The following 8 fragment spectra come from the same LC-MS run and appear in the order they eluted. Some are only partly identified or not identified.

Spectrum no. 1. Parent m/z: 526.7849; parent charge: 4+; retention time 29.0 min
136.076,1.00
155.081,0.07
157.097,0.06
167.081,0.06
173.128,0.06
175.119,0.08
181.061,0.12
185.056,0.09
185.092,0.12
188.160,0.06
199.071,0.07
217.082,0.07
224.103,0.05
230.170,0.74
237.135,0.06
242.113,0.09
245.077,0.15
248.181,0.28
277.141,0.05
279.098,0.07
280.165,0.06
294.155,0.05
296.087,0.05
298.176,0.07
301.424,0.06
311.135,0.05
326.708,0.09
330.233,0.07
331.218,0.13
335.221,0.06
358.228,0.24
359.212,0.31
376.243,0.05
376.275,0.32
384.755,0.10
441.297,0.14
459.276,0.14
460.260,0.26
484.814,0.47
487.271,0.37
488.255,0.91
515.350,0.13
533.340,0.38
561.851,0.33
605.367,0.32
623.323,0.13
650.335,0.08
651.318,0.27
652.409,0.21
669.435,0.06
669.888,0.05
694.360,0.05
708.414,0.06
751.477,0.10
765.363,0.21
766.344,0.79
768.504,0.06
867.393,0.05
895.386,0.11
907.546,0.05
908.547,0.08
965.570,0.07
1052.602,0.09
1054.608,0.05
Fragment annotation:
ion	m/z
y1 +K[+229.1629]	376.28
y3 +HR	669.44
y3++	335.22
y4 +V	768.50
y4++	384.76
y5++ +I	441.30
y6++ +S	484.81
y7++ +P	533.34
y8++ +G	561.85
y9++ +S	605.37
y10++ +E	669.89
b1 +[+229.1629]-Q[+0.9840]	359.21
b2 +E	488.26
b3 +Y	651.32
b4 +D	766.34
b5 +E	895.39
y2-NH3	515.35
y3-NH3	652.41
y3-NH3++	326.71
y4-NH3	751.48
y4-NH3++	376.24
a1	331.22
a2	460.26
a3	623.32
a5	867.39
int. GP	155.08
int. PS-CO	157.10
int. PS-H2O	167.08
int. PS	185.09
int. ES-H2O	199.07
int. ES	217.08
int. SGP-H2O	224.10
int. VH	237.14
int. SGP	242.11
int. DE	245.08
int. YD	279.10
int. PSI-H2O	280.17
int. PSI	298.18
immonium Y	136.08
cleaved tag	230.17
Top candidate: [+229.1629]-Q[+0.9840]EYDESGPSIVHRK[+229.1629], probability 90% or [+229.1629]-QEYDESGPSIVHRK[+229.1629] as its M+1 isotope, probability 5%
Monoisotopic mass: 2103.1002 Da; Precursor error: +4.9 ppm; Bonds covered: 12 of 13

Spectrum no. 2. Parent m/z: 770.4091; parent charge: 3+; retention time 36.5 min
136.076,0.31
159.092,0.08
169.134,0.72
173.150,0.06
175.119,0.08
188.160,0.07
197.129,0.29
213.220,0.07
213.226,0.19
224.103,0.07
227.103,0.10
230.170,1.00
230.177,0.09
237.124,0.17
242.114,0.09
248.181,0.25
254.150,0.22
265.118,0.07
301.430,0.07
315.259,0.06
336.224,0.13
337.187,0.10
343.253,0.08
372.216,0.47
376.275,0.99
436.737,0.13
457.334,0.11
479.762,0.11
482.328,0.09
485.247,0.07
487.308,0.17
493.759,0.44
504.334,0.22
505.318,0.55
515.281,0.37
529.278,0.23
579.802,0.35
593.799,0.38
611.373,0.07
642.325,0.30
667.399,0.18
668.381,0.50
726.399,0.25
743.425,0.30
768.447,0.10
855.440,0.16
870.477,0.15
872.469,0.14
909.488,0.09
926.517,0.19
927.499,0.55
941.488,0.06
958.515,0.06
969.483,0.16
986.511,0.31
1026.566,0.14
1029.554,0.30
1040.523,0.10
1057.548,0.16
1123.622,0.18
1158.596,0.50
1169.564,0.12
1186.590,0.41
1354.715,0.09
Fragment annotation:
ion	m/z
y1 +K[+229.1629]	376.28
y2 +Q[+0.9840]	505.32
y3 +Y	668.38
y5 +TT	870.48
y6 +G	927.50
y7 +V	1026.57
y8 +P	1123.62
b1 +[+229.1629]-L	343.25
b4 +RED	743.43
b4++	372.22
b5 +E	872.47
b5++	436.74
b6 +N	986.51
b6++	493.76
b7 +A	1057.55
b7++	529.28
b8 +E	1186.59
b8++	593.80
b9++ +P	642.33
y2-H2O	487.31
y6-H2O	909.49
b2-NH3	482.33
b3-NH3	611.37
b4-NH3	726.40
b5-NH3	855.44
b6-NH3	969.48
b6-NH3++	485.25
b7-NH3	1040.52
b8-NH3	1169.56
a1	315.26
a6	958.52
a7	1029.55
a8	1158.60
int. PV-CO	169.13
int. PV	197.13
int. EP	227.10
int. TY-CO	237.12
int. PVG	254.15
int. TY	265.12
immonium Y	136.08
cleaved tag	230.17
Top candidate: [+229.1629]-LREDENAEPVGTTYQ[+0.9840]K[+229.1629], probability 80%

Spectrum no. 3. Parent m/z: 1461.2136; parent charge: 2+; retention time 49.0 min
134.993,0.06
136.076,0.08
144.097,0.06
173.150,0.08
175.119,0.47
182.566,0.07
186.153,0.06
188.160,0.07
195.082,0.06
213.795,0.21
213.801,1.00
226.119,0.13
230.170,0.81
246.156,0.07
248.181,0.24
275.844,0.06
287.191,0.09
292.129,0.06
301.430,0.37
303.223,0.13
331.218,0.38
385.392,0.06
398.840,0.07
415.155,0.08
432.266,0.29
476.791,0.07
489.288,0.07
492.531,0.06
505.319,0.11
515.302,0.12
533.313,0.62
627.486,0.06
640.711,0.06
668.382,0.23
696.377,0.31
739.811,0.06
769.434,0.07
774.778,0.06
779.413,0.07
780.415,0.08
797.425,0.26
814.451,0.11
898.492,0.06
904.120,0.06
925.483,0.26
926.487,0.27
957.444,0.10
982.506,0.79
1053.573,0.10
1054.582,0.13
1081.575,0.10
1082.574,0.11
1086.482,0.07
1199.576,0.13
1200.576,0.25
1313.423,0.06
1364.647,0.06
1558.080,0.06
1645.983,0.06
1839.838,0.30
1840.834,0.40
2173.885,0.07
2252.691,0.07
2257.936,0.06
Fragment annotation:
ion	m/z
y1 +R	175.12
y2 +A	246.16
y8	957.44
y9 +E	1086.48
y10 +L	1199.58
b1 +[+229.1629]-T	331.22
b2 +T	432.27
b3 +T	533.31
b4 +Y	696.38
b5 +T	797.43
b6 +Q	925.48
b7 +G	982.51
b8 +V	1081.58
b3-H2O	515.30
b5-H2O	779.41
a1	303.22
a3	505.32
a4	668.38
a5	769.43
a8	1053.57
int. NQGD	415.16
immonium Y	136.08
cleaved tag	230.17
b5-H2O isotope	780.42
b6 isotope	926.49
a8 isotope	1054.58
b8 isotope	1082.57
y10 isotope	1200.58
Top candidate: [+229.1629]-TTTYTQGVPQNQGDLEYQMSTTAR as its M+2 isotope, probability 85% or [+229.1629]-TTTYTQGVPQNQ[+0.9840]GDLEYQMSTTAR as its M+1 isotope, probability 5%
Monoisotopic mass: 2918.3919 Da; Bonds covered: 13 of 23; Source protein: Junction plakoglobin (Jup, Q02257)

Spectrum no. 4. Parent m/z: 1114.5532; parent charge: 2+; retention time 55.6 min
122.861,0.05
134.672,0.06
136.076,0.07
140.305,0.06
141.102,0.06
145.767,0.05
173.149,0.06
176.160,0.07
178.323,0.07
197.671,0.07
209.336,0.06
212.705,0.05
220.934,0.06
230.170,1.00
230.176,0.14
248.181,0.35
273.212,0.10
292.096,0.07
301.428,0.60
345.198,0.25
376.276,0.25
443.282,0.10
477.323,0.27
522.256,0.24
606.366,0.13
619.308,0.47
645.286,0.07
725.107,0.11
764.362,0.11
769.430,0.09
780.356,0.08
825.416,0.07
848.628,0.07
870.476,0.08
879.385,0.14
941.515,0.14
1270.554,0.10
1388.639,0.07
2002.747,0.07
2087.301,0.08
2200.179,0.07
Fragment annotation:
ion	m/z
y1 +K[+229.1629]	376.28
y2 +T	477.32
y3 +E	606.37
y4 +Y	769.43
y5 +T	870.48
y6 +A	941.52
b1 +[+229.1629]-D	345.20
immonium Y	136.08
cleaved tag	230.17
Top candidate: [+229.1629]-DC[+57.0215]RYALYDATYETK[+229.1629] as its M+1 isotope, probability 90%
Monoisotopic mass: 2226.1033 Da; Bonds covered: 7 of 13

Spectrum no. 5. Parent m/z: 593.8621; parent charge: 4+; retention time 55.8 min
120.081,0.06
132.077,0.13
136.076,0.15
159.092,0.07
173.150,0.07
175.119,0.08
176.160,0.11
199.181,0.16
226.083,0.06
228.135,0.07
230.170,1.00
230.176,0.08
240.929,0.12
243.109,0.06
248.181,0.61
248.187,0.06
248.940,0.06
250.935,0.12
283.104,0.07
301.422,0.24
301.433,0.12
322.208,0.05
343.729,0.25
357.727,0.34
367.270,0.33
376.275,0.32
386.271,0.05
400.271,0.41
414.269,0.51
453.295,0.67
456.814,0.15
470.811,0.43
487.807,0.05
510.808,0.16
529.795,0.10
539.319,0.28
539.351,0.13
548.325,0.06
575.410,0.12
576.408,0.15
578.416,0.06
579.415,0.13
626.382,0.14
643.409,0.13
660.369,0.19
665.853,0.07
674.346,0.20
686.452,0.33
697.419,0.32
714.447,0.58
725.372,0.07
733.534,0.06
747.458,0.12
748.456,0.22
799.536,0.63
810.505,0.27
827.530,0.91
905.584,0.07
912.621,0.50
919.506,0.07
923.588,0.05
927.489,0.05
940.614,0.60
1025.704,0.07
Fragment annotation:
ion	m/z
y1 +K[+229.1629]	376.28
y2 +K[+229.1629]	733.53
y2++	367.27
y4 +GD	905.58
y4++	453.30
y5++ +N[+0.9840]	510.81
y6++ +G	539.32
y8++ +NQ	660.37
b1 +[+229.1629]-R	386.27
b4 +GIS	643.41
b4++	322.21
b5 +A	714.45
b5++	357.73
b6 +L	827.53
b6++	414.27
b7 +L	940.61
b7++	470.81
b3-NH3	539.35
b4-NH3	626.38
b5-NH3	697.42
b6-NH3	810.51
b7-NH3	923.59
a5	686.45
a6	799.54
a7	912.62
int. LN	228.14
int. NQ	243.11
cleaved tag	230.17
Top candidate: [+229.1629]-RGISALLLNQGN[+0.9840]GDK[+229.1629]K[+229.1629], probability 99%
Monoisotopic mass: 2371.4156 Da; Precursor error: +1.6 ppm; Bonds covered: 11 of 15

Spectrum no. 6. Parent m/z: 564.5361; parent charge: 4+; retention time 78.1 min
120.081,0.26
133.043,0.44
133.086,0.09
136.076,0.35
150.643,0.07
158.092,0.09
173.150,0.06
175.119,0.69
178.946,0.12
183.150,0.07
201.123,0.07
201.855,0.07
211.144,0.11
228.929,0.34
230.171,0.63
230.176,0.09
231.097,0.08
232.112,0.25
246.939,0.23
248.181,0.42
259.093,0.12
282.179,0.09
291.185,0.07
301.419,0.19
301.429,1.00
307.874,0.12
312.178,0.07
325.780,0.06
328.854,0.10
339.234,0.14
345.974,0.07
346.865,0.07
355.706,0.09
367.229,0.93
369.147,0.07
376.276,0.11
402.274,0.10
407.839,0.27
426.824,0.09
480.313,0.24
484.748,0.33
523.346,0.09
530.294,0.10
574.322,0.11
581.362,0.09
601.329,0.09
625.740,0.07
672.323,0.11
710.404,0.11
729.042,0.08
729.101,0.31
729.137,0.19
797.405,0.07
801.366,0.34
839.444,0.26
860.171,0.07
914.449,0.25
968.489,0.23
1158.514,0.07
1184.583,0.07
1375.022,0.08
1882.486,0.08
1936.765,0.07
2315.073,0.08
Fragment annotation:
ion	m/z
y1 +R	175.12
y2 +H	312.18
y5 +SC[+57.0215]L	672.32
y6 +E	801.37
y7 +L	914.45
b1 +[+229.1629]-H	367.23
b2 +I	480.31
b3 +T	581.36
b3++	291.19
b4 +E	710.40
b4++	355.71
b5 +E	839.44
b6 +E	968.49
b6++	484.75
y1-NH3	158.09
b3-H2O++	282.18
a1	339.23
immonium C(cam)	133.04
cleaved tag	230.17
Top candidate: [+229.1629]-HITEEELC[+57.0215]VLESC[+57.0215]LHR as its M+1 isotope, probability 99%
Monoisotopic mass: 2253.1085 Da; Bonds covered: 11 of 15; Source protein: Ubiquitin carboxyl-terminal hydrolase 25 (Usp25, P57080)

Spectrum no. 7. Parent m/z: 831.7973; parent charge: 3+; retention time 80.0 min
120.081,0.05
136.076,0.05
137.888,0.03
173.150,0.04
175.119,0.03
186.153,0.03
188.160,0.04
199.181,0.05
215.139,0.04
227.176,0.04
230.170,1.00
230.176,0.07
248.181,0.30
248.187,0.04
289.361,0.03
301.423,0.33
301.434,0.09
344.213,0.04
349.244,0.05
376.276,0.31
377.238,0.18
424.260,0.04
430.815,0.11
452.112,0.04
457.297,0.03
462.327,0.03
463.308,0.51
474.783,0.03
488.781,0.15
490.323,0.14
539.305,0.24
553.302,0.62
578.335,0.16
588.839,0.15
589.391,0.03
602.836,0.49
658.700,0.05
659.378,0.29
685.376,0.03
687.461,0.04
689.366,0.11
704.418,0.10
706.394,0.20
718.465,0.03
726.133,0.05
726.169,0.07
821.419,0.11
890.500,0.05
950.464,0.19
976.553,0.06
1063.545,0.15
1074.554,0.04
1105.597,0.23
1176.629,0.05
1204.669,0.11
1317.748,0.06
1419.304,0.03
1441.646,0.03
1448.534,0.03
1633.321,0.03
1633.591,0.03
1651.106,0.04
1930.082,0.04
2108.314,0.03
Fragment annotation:
ion	m/z
y1 +K[+229.1629]	376.28
y2 +S	463.31
y3 +N[+0.9840]	578.34
y4 +Q	706.39
y5 +D	821.42
y6 +E	950.46
y7 +L	1063.55
y8 +L	1176.63
b2 +[+229.1629]-K[+229.1629]M	718.47
b3++ +E	424.26
b4 +E	976.55
b4++	488.78
b5 +E	1105.60
b5++	553.30
b6 +V	1204.67
b6++	602.84
b7 +L	1317.75
b7++	659.38
y4-NH3	689.37
int. LL-CO	199.18
int. LL	227.18
cleaved tag	230.17
Top candidate: [+229.1629]-K[+229.1629]MEEEVLLLEDQN[+0.9840]SK[+229.1629], probability 99%
Monoisotopic mass: 2492.3652 Da; Precursor error: +1.9 ppm; Bonds covered: 13 of 14; Source protein: Myosin-10 (Myh10, Q61879)

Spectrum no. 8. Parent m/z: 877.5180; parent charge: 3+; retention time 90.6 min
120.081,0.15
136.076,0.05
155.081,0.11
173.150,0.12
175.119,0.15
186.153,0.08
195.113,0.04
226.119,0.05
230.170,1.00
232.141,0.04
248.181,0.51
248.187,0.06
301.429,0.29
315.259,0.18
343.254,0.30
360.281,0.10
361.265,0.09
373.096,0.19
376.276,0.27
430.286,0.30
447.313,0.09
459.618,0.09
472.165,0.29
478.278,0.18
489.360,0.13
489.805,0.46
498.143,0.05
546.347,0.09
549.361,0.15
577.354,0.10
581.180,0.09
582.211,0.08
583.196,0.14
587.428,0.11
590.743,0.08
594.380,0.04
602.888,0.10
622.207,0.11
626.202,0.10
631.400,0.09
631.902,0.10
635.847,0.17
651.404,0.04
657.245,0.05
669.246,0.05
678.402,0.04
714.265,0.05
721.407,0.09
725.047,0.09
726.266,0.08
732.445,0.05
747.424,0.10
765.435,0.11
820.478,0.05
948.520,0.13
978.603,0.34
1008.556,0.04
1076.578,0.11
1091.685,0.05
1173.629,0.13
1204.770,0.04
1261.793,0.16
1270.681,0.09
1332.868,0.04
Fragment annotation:
ion	m/z
y1 +K[+229.1629]	376.28
y2 +L	489.36
y4 +NE	732.45
y6 +SE	948.52
y8 +GA	1076.58
y9 +P	1173.63
y10 +P	1270.68
y10++	635.85
b1 +[+229.1629]-K[+229.1629]	587.43
b4 +LYD	978.60
b4++	489.81
b5 +I	1091.69
b5++	546.35
b6 +L	1204.77
b6++	602.89
b7 +G	1261.79
b7++	631.40
b6-NH3++	594.38
int. PGA	226.12
immonium Y	136.08
cleaved tag	230.17
b7++ isotope	631.90
Top candidate: [+229.1629]-K[+229.1629]LYDILGVPPGASENELK[+229.1629], probability 99%
Monoisotopic mass: 2629.5299 Da; Precursor error: +0.8 ppm; Bonds covered: 12 of 17; Source protein: DnaJ homolog subfamily A member 2 (Dnaja2, Q9QYJ0)

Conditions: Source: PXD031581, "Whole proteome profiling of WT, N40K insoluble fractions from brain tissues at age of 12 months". The sample material stems from Mus musculus. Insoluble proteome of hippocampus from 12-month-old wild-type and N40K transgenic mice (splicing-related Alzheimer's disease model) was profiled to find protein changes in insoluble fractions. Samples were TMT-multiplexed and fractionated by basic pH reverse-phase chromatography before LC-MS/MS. Conditions of this sample: run type: fraction series; material: hippocampus; time: 12 months of age; extract: RIPA-insoluble fraction (8 M urea, 2% SDS); tmt mix: wild type and N40K transgenic; fraction: 32. Protein cleavage by trypsin. Measured on Q Exactive HF (HCD).